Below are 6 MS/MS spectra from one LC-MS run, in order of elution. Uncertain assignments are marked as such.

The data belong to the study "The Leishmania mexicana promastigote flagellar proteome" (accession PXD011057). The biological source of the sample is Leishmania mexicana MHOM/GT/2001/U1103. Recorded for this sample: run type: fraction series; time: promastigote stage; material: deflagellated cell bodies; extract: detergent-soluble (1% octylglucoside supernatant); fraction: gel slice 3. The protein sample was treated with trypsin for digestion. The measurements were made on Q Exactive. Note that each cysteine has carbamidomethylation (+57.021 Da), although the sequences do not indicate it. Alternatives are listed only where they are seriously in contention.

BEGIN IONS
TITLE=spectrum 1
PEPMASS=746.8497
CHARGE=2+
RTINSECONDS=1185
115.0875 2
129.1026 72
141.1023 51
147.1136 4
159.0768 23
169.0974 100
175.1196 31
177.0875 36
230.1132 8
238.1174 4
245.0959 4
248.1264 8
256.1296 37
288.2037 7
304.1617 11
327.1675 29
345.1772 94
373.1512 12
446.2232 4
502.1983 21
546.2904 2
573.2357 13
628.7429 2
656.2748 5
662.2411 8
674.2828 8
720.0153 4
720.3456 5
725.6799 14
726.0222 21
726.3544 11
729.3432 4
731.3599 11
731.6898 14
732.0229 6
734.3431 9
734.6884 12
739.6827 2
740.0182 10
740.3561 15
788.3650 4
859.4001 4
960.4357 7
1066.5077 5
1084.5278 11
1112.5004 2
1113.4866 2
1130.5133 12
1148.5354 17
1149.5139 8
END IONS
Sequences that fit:
1) SAKPM(+15.99)QEATSTPASA (prob. 98%)
Peak labels: 177.0875 y2, 248.1264 y3, 345.1772 y4, 446.2232 y5, 159.0768 b2, 788.3650 b7, 859.4001 b8, 960.4357 b9, 1148.5354 b11, 230.1132 y3-H2O, 327.1675 y4-H2O, 1084.5278 b11-CH4SO, 1130.5133 b11-H2O, 238.1174 internal PAS-H2O, 256.1296 internal PAS, 502.1983 internal PM(+15.99)QE, 573.2357 internal PM(+15.99)QEA, 674.2828 internal PM(+15.99)QEAT

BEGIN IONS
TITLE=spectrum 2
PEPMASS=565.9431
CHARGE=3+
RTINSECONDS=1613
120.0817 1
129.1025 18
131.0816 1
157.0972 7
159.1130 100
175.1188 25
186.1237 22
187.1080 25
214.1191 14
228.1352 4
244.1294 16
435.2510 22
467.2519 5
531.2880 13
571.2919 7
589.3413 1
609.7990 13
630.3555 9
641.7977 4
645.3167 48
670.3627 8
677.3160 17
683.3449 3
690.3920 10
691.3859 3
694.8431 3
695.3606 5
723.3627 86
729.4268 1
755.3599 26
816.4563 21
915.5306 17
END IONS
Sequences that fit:
1) SVGVAAM(+31.99)DM(+15.99)VNEIRR (prob. 40%)
Peak labels: 175.1188 y1, 467.2519 y7^2, 641.7977 y10^2, 677.3160 y11^2, 755.3599 y13^2, 187.1080 b2, 244.1294 b3, 670.3627 y5-NH3, 435.2510 y7-CH4SO^2, 609.7990 y10-CH4SO^2, 645.3167 y11-CH4SO^2, 723.3627 y13-CH4SO^2, 159.1130 a2, 129.1025 internal VG-CO, 157.0972 internal VG, 186.1237 internal VN-CO, 214.1191 internal VN, 228.1352 internal GVA

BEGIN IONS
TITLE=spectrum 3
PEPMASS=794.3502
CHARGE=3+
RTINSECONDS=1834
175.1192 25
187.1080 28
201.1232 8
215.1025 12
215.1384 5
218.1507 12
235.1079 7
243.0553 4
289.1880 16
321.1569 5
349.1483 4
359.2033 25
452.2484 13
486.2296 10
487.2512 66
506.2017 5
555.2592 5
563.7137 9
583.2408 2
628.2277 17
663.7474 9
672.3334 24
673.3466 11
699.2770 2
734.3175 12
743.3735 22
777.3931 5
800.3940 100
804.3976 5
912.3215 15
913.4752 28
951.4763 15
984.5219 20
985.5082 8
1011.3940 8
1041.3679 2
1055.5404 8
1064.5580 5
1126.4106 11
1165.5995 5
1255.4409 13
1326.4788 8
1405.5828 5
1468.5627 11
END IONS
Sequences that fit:
1) DVDRTM(+15.99)NM(+31.99)DEAAAIGAGYYAAK (prob. 85%)
Peak labels: 218.1507 y2, 289.1880 y3, 452.2484 y4, 672.3334 y6, 743.3735 y7, 800.3940 y8, 913.4752 y9, 984.5219 y10, 1055.5404 y11, 215.1025 b2, 486.2296 b4, 734.3175 b6, 1011.3940 b8, 506.2017 b8^2, 1126.4106 b9, 563.7137 b9^2, 1255.4409 b10, 628.2277 b10^2, 1326.4788 b11, 663.7474 b11^2, 699.2770 b12^2, 1468.5627 b13, 201.1232 y2-NH3, 235.1079 b4-NH3^2, 187.1080 a2, 349.1483 internal GAGY

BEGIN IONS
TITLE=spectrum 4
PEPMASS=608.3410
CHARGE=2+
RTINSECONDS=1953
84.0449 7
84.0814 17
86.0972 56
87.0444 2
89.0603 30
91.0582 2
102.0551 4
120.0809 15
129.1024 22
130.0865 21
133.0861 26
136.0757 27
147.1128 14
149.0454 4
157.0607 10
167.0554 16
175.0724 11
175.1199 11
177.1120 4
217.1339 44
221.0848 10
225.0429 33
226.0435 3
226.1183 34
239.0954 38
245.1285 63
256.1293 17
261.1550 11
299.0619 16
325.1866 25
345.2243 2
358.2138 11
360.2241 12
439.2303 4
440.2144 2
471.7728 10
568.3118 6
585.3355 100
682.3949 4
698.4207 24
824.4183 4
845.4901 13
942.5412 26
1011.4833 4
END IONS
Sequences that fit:
1) SSVPFLPQVNK (prob. 99%)
Peak labels: 147.1128 y1, 261.1550 y2, 360.2241 y3, 585.3355 y5, 698.4207 y6, 845.4901 y7, 942.5412 y8, 471.7728 y8^2, 175.0724 b2, 129.1024 y1-H2O, 130.0865 y1-NH3, 568.3118 y5-NH3, 157.0607 b2-H2O, 256.1293 b3-H2O, 217.1339 internal PF-CO, 226.1183 internal PQ, 245.1285 internal PF, 325.1866 internal PQV, 358.2138 internal PFL, 439.2303 internal PQVN, 682.3949 internal PFLPQV, 84.0449 imm(Q-NH3), 84.0814 imm(K-NH3), 86.0972 imm(L/I), 120.0809 imm(F)

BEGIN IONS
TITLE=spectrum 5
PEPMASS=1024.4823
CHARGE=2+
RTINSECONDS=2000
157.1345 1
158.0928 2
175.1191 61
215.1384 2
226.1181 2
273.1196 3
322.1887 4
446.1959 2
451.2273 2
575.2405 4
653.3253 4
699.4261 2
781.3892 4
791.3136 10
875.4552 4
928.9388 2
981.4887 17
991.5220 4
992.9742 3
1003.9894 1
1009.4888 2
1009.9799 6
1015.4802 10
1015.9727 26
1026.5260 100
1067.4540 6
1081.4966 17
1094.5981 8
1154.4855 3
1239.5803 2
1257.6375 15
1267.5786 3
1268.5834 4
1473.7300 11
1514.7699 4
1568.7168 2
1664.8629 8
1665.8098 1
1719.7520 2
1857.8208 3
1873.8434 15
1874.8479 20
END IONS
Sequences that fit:
1) SSRN(+0.98)ESEYISLQTYVDR (prob. 95%)
Peak labels: 175.1191 y1, 653.3253 y5, 781.3892 y6, 981.4887 y8, 1094.5981 y9, 1257.6375 y10, 1473.7300 y12, 446.1959 b4, 575.2405 b5, 791.3136 b7, 1067.4540 b9, 1154.4855 b10, 1267.5786 b11, 1873.8434 b16, 158.0928 y1-NH3, 273.1196 y2-NH3, 928.9388 y15-NH3^2, 1239.5803 a11, 1015.4802 p-H2O^2, 1015.9727 p-NH3^2, 1268.5834 b11 M+1, 1874.8479 b16 M+1

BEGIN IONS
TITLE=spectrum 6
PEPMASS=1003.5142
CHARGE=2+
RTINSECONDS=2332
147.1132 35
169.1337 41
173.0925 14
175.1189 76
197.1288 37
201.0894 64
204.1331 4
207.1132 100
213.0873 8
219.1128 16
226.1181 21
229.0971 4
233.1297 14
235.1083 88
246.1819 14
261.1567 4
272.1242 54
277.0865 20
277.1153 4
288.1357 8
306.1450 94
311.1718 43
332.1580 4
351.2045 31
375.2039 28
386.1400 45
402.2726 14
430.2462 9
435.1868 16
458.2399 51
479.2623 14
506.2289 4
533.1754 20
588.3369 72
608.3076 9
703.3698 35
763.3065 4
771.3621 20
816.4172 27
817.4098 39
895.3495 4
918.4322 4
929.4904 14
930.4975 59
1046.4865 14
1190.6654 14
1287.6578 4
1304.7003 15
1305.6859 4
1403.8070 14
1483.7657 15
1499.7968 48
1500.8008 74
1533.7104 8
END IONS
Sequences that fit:
1) SFAEAPVNFLLNN(+0.98)GEGVVK (prob. 99%)
Peak labels: 147.1132 y1, 246.1819 y2, 402.2726 y4, 588.3369 y6, 703.3698 y7, 817.4098 y8, 930.4975 y9, 1304.7003 y12, 1500.8008 y14, 235.1083 b2, 306.1450 b3, 435.1868 b4, 506.2289 b5, 1287.6578 y12-NH3, 1483.7657 y14-NH3, 288.1357 b3-H2O, 207.1132 a2, 169.1337 internal PV-CO, 173.0925 internal AE-CO, 197.1288 internal PV, 201.0894 internal AE, 219.1128 internal FA, 272.1242 internal AEA, 311.1718 internal PVN, 375.2039 internal NFL, 458.2399 internal PVNF